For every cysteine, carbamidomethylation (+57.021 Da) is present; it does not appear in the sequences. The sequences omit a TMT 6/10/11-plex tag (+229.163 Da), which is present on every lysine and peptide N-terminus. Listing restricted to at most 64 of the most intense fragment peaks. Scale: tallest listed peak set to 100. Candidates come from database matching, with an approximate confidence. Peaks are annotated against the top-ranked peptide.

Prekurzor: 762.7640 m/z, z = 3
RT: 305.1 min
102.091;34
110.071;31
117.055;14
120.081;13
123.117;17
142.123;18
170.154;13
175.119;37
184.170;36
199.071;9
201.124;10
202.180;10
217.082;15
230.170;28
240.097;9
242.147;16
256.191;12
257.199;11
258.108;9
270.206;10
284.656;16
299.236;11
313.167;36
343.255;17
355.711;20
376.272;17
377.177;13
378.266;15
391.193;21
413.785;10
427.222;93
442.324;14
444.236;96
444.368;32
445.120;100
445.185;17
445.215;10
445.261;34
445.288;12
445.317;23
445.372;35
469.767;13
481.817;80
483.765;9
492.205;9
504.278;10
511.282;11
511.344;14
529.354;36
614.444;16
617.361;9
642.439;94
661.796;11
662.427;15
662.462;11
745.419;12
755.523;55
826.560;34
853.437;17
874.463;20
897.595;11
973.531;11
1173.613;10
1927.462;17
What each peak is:
y1: 175.119
y3: 391.193
y4: 504.278
y5: 617.361
y6: 745.419
y7: 874.463
y8: 973.531
y10: 1173.613
b1: 343.255
b2: 442.324
b3: 529.354
b4: 642.439
b5: 755.523
b6: 826.560
b7: 897.595
b3-H2O: 511.344
a4: 614.444
intact tag: 230.170
Assignment: IVSLLAASEAEVEQLLSER - secure, 99%
Elemental formula: C97[13C]4H173N24[15N]O34
Calculated mass: 2285.2681 Da
Precursor mass error: +0.9 ppm
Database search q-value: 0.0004
From protein: Legumain (LGMN, Q99538)
Neutral mass: 2285.270 Da

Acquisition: The sample analysed here came from Homo sapiens. The study sought seminal plasma proteome signatures of infertile men grouped by semen parameters (normozoospermic, asthenozoospermic, oligozoospermic, azoospermic; 4 each). It used TMT 10-plex quantification in two multiplex pools, each with 8 patient samples plus a pooled internal control, and analysed stable-protein pairs. The single deposited run is one multiplexed pool mixing several patient groups. The sample was digested using trypsin. Mass spectrometer: LTQ Orbitrap Velos. Fragmentation method: HCD.